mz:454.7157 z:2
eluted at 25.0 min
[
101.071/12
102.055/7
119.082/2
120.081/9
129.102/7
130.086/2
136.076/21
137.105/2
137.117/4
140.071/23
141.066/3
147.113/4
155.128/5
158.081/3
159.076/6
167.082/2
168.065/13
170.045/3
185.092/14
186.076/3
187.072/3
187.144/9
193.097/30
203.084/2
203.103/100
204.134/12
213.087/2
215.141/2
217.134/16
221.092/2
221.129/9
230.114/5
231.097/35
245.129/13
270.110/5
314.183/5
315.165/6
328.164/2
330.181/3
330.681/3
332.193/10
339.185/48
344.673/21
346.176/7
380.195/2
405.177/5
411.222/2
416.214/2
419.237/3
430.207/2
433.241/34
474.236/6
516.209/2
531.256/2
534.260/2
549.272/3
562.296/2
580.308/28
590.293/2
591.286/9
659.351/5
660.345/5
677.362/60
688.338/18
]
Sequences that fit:
#1 GYPGDYTK[Label:13C(6)15N(2)], 75%
Identified fragments: {"imm. Y": 136.076, "y1-H2O": 137.117, "y1": 155.128, "a2": 193.097, "b2-H2O": 203.084, "b2": 221.092, "y6^2": 344.673, "y3": 419.237, "y4": 534.260, "y5": 591.286, "y6": 688.338}

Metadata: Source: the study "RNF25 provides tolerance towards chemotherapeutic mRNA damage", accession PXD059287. The origin of the sample is Homo sapiens. Experimental condition: strain: HAP1; material: cells; dose: 5 µM; time: 4 hours; extract: diGly (ubiquitin remnant) peptide enrichment. enzyme=trypsin. Acquired on Q Exactive Plus with HCD.